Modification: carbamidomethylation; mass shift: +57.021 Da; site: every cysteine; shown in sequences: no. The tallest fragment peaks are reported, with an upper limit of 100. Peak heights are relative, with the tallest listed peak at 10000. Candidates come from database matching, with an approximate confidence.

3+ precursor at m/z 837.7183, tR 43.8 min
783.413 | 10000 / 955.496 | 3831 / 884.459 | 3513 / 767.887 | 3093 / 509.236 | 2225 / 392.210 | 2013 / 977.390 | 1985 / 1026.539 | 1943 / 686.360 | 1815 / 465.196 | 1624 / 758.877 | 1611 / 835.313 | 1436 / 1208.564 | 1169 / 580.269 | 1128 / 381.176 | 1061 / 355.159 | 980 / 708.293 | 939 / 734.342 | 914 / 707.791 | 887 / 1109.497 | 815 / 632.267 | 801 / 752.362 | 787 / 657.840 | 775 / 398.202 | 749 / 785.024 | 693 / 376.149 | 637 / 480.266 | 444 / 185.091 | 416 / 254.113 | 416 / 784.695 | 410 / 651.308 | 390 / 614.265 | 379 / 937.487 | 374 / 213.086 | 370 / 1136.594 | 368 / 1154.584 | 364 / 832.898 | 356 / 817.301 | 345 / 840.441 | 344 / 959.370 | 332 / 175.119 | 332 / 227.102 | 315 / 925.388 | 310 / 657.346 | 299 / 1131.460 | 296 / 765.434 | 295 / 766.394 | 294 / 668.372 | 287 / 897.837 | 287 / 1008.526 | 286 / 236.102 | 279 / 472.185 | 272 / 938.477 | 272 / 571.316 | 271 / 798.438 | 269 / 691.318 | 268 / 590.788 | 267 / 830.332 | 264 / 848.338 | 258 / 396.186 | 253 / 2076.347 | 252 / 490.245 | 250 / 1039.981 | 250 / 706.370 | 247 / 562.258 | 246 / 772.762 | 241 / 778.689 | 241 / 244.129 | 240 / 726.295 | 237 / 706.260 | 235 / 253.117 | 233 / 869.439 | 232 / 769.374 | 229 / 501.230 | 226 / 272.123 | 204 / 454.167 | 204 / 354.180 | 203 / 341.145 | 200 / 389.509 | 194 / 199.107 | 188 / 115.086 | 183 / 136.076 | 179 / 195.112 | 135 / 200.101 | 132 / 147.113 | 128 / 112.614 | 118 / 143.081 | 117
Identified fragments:
175.119 → y1+ +R
490.245 → y3+ +WE
686.360 → y5+ +PV
783.413 → y6+ +P
392.210 → y6++
884.459 → y7+ +T
955.496 → y8+ +A
1026.539 → y9+ +A
1154.584 → y10+ +Q
767.887 → y14++
143.081 → b2+ +AA
501.230 → b6+
632.267 → b7+ +M
848.338 → b9+ +SE
977.390 → b10+ +E
1131.460 → b12+ +PG
766.394 → y6-NH3+
937.487 → y8-H2O+
938.477 → y8-NH3+
1008.526 → y9-H2O+
1136.594 → y10-H2O+
758.877 → y14-H2O++
396.186 → b5-H2O+
614.265 → b7-H2O+
830.332 → b9-H2O+
959.370 → b10-H2O+
115.086 → a2+
185.091 → internal PS
195.112 → internal PP
199.107 → internal TP
200.101 → internal QA
227.102 → internal EP
244.129 → internal AAT
254.113 → internal PSS-H2O
272.123 → internal PSS
355.159 → internal PEQ
381.176 → internal EPGP
509.236 → internal PGPEQ
580.269 → internal PGPEQA
Proposed sequence: AAPSSSMSEEPGPEQAATPPVWER (99%)
Elemental formula: C107H163N29O39S; Bond coverage: 14 of 23; From protein: Zinc finger protein 414 (ZNF414, Q96IQ9); Protein's organism: Homo sapiens; Residues whose order the peaks leave open: P3-S6, S8-E9, P11-G12, P13-E14, P20-V21, W22-E23

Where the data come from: The sample derives from Homo sapiens. Fragmentation: HCD.